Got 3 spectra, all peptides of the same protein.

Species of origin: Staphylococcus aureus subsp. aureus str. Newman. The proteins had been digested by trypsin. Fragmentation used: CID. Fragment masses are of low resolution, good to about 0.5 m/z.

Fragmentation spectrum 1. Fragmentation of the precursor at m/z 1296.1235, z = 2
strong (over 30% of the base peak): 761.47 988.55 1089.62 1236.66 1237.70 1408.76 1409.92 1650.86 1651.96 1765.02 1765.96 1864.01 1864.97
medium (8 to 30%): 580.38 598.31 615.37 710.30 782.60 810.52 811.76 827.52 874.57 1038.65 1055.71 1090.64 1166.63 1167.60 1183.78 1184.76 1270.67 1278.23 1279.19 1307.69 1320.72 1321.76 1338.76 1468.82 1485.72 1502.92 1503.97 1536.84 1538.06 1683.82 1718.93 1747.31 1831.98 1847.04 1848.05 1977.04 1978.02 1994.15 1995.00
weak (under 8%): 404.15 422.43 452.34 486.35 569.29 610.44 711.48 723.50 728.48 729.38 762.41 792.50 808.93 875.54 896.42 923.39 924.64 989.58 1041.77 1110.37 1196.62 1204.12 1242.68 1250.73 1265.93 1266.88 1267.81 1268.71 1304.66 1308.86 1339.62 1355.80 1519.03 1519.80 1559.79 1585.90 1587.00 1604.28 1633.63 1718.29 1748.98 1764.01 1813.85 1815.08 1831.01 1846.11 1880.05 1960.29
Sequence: NEELEIVNNQTAFTNLYEQGEK(+8.01) (prob. 0.99)
Peak identities:
761.47: y6
874.57: y7
988.55: y8
1089.62: y9
1236.66: y10
1307.69: y11
1408.76: y12
1536.84: y13
1650.86: y14
1765.02: y15
1864.01: y16
1977.04: y17
1110.37: y19++
486.35: b4
615.37: b5
728.48: b6
827.52: b7
1055.71: b9
1183.78: b10
1355.80: b12
1502.92: b13
1831.01: b16
1994.15: b17
452.34: y4-NH3
580.38: y5-H2O
1519.80: y13-NH3
1846.11: y16-H2O
1847.04: y16-NH3
710.30: b6-H2O
810.52: b7-NH3
924.64: b8-NH3
1038.65: b9-NH3
1166.63: b10-NH3
1267.81: b11-NH3
1338.76: b12-NH3
1485.72: b13-NH3
1585.90: b14-H2O
1813.85: b16-NH3
598.31: b5-NH3 or y5
762.41: y6 isotope
875.54: y7 isotope
989.58: y8 isotope
1090.64: y9 isotope
1237.70: y10 isotope
1268.71: b11-NH3 isotope
1308.86: y11 isotope
1339.62: b12-NH3 isotope
1409.92: y12 isotope
1503.97: b13 isotope
1651.96: y14 isotope
1765.96: y15 isotope
1848.05: y16-NH3 isotope
1864.97: y16 isotope
1995.00: b17 isotope

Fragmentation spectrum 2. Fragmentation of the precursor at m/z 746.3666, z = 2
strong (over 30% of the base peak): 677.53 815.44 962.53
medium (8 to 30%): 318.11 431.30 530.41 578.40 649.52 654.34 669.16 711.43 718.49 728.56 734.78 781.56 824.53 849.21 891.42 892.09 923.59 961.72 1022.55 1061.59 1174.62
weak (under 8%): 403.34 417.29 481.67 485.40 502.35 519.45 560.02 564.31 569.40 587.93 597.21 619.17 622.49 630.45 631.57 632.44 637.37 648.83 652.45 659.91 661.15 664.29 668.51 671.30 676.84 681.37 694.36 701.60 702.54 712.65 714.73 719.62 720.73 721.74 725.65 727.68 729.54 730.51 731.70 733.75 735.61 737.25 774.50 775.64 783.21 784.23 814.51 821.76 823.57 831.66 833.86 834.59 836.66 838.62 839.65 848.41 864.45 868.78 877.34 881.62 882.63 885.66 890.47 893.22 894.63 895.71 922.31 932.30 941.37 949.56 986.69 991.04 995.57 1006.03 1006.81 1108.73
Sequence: FAVLVFPGSNC(+57.02)DR(+10.01) (prob. 0.99)
Peak identities:
718.49: y6
815.44: y7
962.53: y8
1061.59: y9
1174.62: y10
431.30: b4
530.41: b5
677.53: b6
774.50: b7
831.66: b8
403.34: a4
649.52: a6
719.62: y6 isotope

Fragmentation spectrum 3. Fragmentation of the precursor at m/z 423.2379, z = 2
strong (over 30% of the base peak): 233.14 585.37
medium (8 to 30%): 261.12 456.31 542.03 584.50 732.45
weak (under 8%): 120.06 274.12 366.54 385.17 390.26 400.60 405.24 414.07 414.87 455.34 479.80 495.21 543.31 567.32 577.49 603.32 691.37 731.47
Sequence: LFEAMVK(+8.01) (prob. 0.99)
Peak identities:
456.31: y4
585.37: y5
732.45: y6
261.12: b2
390.26: b3
691.37: b6
567.32: y5-H2O
233.14: a2
414.07: precursor-H2O++
120.06: imm. F

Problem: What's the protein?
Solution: Phosphoribosylformylglycinamidine synthase subunit PurQ (purQ, P65904).

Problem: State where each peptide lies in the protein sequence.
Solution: FAVLVFPGSNCDR (3-15), NEELEIVNNQTAFTNLYEQGEK (113-134), LFEAMVK (210-216).

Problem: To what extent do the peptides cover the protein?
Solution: 42 of its 223 residues (19%).